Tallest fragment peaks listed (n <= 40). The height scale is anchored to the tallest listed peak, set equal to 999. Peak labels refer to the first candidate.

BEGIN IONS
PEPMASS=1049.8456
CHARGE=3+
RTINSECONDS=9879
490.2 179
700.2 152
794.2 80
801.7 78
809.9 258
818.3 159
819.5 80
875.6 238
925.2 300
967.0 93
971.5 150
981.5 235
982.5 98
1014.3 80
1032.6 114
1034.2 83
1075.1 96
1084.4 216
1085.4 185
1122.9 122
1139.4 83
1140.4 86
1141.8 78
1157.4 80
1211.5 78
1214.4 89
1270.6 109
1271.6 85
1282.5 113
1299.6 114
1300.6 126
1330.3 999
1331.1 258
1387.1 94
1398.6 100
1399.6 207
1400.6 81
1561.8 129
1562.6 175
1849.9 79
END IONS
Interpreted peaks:
ion	m/z
y2+	490.2
y5+	818.3
y6+	981.5
y8+	1139.4
y12++	794.2
y17++	1032.6
b6+	971.5
b12+	1561.8
b13++	809.9
b15++	925.2
b23++	1387.1
y9-NH3+	1282.5
b18-H2O++	1075.1
b19-NH3++	1157.4
y13++ or b14++	875.6
b18++ or b7+	1084.4
b9+ or y21++	1270.6
y9+ or a10+	1299.6
y10+ or b11+	1398.6
y5+ M+1	819.5
y6+ M+1	982.5
Top hit: [TMT6plex]-YTNLSYIGEGAYGMVC[Carbamidomethyl]SAYDNVNK[TMT6plex] (0.99)
Modifications: a TMT 6/10/11-plex tag on the N-terminus, carbamidomethylation on C16 and a TMT 6/10/11-plex tag on K24; Chemical formula: C133[13C]8H213N31[15N]2O44S2; Precursor error: +1.7 ppm; Intensity explained: 49%; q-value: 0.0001; Organism: Homo sapiens; Precursor neutral mass: 3146.515 Da; Residues whose order the peaks leave open: Y1-Y6, G8-Y12, M14-V15, S17-A18, D20-V22

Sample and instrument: Material from Homo sapiens was analysed. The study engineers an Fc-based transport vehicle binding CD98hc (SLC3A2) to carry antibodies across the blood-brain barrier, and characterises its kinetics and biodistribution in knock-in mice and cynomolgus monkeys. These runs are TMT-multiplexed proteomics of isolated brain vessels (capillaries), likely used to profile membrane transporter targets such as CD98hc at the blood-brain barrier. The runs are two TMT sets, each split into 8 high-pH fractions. The peptides come from proteins digested with trypsin. Instrument = Orbitrap Fusion; fragmentation = CID. The fragment scans are low resolution (about ±0.5 m/z).